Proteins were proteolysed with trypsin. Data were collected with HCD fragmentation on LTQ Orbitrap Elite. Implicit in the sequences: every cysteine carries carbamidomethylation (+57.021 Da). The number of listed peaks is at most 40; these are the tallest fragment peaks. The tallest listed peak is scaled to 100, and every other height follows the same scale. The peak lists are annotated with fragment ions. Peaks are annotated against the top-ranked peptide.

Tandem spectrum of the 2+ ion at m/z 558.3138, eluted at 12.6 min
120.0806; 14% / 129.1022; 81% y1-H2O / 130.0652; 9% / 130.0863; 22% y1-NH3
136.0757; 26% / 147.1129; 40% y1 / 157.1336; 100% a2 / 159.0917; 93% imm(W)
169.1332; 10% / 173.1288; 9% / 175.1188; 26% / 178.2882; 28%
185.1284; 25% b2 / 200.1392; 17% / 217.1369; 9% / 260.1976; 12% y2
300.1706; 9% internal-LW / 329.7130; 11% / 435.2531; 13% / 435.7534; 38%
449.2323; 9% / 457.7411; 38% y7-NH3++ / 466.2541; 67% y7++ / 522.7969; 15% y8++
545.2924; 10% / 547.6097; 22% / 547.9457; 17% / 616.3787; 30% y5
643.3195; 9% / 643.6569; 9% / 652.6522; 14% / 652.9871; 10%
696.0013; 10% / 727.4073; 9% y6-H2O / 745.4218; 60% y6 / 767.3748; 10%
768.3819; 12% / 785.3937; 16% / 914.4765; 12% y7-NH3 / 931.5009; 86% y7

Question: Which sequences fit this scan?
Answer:
#1 ALWENNKLK | 0.99

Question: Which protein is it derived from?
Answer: Protein chibby homolog 2 (Cby2, Q32MG2), residues 396 to 404.

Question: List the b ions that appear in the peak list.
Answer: b2.